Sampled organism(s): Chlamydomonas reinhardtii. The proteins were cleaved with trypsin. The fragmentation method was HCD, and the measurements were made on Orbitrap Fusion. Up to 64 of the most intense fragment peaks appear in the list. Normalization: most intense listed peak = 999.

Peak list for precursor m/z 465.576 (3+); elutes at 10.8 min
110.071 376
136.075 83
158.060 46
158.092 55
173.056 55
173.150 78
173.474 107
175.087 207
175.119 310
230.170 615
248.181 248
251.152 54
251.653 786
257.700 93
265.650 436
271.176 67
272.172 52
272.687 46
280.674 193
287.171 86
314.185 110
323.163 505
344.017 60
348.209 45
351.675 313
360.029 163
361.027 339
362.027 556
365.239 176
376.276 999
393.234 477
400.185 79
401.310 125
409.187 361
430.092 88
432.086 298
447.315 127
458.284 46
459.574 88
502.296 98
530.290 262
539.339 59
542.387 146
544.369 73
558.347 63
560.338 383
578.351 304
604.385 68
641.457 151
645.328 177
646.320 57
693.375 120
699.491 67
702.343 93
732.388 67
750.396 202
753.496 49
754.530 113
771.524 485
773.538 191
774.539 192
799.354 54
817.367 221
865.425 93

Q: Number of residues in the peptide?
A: 7 residues long.

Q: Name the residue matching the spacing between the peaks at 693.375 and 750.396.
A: Measured gap 57.021 versus residue mass 57.021: a match to glycine (G).

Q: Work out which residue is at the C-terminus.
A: Lysine, written K.

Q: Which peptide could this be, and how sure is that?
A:
* (+229.16)-YHDGDW(+15.99)K(+229.16) (prob. 0.90)

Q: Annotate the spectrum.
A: 376.276 [y1], 578.351 [y2], 693.375 [y3], 750.396 [y4], 865.425 [y5], 393.234 [b1], 530.290 [b2], 265.650 [b2++], 323.163 [b3++], 702.343 [b4], 351.675 [b4++], 817.367 [b5], 409.187 [b5++], 560.338 [y2-H2O], 732.388 [y4-H2O], 799.354 [b5-H2O], 400.185 [b5-H2O++], 365.239 [a1], 502.296 [a2], 459.574 [parent-H2O+++], 173.056 [int. DG], 110.071 [immonium H], 136.075 [immonium Y], 230.170 [whole tag]

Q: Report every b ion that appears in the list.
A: b1, b2, b3, b4 and b5.

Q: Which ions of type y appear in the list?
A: y1, y2, y3, y4 and y5.

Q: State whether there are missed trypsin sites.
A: Count: 0.

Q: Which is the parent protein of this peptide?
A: Amine oxidase domain-containing protein (CHLRE_05g246550v5, A0A2K3DS39), residues 350 to 356 (not unique: other genes encoding it, 1).